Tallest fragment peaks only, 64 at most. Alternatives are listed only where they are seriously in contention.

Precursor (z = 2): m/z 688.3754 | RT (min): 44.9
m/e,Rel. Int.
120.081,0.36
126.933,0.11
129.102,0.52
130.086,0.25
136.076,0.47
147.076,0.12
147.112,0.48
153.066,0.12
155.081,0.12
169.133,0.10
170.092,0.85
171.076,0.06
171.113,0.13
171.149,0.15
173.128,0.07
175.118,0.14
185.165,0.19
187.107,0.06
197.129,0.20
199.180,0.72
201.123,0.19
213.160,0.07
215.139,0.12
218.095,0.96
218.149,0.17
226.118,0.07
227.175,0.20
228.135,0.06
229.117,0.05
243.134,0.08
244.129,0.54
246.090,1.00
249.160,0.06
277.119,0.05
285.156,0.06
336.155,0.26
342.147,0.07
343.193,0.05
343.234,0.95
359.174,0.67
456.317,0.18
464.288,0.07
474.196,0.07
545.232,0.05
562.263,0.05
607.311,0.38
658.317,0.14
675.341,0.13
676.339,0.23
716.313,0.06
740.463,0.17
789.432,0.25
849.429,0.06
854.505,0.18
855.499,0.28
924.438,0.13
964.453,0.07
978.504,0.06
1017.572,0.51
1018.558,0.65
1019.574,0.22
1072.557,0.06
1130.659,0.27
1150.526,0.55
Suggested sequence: NMIYNGQVIPVK (very strong, 99%)
Modified residues: none
Precursor error: +2.4 ppm
Backbone bonds with an ion: 7 of 11
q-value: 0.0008
Neutral mass: 1374.736 Da
Peaks accounted for: b2 = 246.090 | a2 = 218.095 | y3 = 343.234 | b3 = 359.174 | y1-H2O = 129.102 | y9 = 1017.572 | y1 = 147.112 | imm(Y) = 136.076 | y10 = 1130.659 | y1-NH3 = 130.086 | y4 = 456.317 | y8 = 854.505 | y7 = 740.463 | b3-NH3 = 342.147 | internal-GQV = 285.156

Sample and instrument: Enzyme used for proteolysis: trypsin. Note that fragmentation was by HCD.